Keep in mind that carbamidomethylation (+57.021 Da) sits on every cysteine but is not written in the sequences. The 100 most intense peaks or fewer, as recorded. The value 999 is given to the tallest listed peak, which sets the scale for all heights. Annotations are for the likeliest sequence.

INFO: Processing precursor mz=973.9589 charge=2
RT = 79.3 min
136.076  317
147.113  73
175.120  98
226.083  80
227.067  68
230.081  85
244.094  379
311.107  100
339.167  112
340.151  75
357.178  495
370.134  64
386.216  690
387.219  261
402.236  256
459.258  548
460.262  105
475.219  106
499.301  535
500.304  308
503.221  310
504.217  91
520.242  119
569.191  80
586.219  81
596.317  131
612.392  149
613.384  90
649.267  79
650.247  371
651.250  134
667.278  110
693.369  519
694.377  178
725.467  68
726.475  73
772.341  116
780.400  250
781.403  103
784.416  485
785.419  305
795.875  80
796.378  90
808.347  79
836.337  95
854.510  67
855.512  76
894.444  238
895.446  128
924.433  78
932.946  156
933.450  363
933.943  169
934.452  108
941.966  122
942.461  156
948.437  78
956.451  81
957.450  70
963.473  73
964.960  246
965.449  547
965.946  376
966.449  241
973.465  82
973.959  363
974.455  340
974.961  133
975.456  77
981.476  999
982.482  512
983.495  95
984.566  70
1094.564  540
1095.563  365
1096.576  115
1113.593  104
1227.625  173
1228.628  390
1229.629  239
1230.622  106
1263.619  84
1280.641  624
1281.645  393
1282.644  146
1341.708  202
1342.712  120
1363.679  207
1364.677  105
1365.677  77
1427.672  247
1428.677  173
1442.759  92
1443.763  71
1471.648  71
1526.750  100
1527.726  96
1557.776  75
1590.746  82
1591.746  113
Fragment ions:
y10 981.476
y12 1280.641
y5 459.258
p-NH3^2 965.449
y11 1094.564
y7 693.369
y10 M+1 982.482
b3 357.178
y12 M+1 1281.645
b2 244.094
p-NH3^2 M+1 965.946
b5-NH3 650.247
y11 M+1 1095.563
p^2 973.959
p^2 M+1 974.455
immonium Y 136.076
b4-NH3 503.221
y4 402.236
y8 780.400
y13 1427.672
p-H2O^2 964.960
p-NH3^2 M+2 966.449
y9 894.444
y13-CH4SO 1363.679
y7 M+1 694.377
y13 M+1 1428.677
p-CH4SO^2 M+1 942.461
y12 M+2 1282.644
b5-NH3 M+1 651.250
p^2 M+2 974.961
y6 596.317
y9 M+1 895.446
p-CH4SO^2 941.966
b4 520.242
y11 M+2 1096.576
y14 M+1 1591.746
b3-H2O 339.167
b5 667.278
y13-CH4SO M+1 1364.677
y5 M+1 460.262
y8 M+1 781.403
y14-CH4SO 1526.750
internal-YM[Oxidation] 311.107
b6-NH3 836.337
y14^2 M+1 796.378
y12-NH3 1263.619
y14 1590.746
b2-H2O 226.083
y14^2 795.875
b5-H2O 649.267
b7-H2O 948.437
p^2 M+3 975.456
y13-CH4SO M+2 1365.677
b3-NH3 340.151
y1 147.113
y10-H2O 963.473
b12-NH3 1471.648
b2-NH3 227.067
Putative peptide: QDLYM[Oxidation]WLSNSPHGPSAK 99%
Modifications: oxidation on M5 | Elemental formula: C86H127N23O27S | Monoisotopic mass: 1945.8992 Da | Share of listed intensity explained: 66% | Protein match: Ribosome biogenesis protein BRX1 homolog (BRIX1, Q8TDN6) | Protein's organism: Homo sapiens | Precursor neutral mass: 1945.903 Da
Apparently also in the isolation window: ESGNDTIDEEELILPNR, 2+, precursor 972.47. Ions: y1 175.120, y3 386.216, y4 499.301, y6 725.467, y7 854.510, y10 1227.625

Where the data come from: The sample was taken from Homo sapiens. Conditions of this sample: treatment: SP1 motif DNA; method: label-free; digestion: trypsin and LysC. The proteins underwent trypsin digestion. Peptide fragmentation: HCD.